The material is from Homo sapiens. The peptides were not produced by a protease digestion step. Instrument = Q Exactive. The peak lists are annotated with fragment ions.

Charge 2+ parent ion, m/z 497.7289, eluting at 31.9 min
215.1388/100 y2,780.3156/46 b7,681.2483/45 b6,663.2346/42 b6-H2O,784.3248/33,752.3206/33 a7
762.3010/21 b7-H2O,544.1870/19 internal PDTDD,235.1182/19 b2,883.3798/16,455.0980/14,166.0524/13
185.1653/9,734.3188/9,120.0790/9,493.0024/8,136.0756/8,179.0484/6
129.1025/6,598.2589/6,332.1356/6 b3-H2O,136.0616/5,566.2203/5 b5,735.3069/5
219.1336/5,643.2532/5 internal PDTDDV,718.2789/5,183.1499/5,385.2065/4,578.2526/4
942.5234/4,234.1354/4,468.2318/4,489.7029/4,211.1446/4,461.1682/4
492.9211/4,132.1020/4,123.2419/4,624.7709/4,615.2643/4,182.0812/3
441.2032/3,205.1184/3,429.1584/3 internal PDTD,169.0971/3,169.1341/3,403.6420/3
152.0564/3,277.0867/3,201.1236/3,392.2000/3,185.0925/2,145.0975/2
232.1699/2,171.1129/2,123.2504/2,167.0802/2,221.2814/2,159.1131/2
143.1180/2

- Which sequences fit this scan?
  HPDTDDVPV 0.95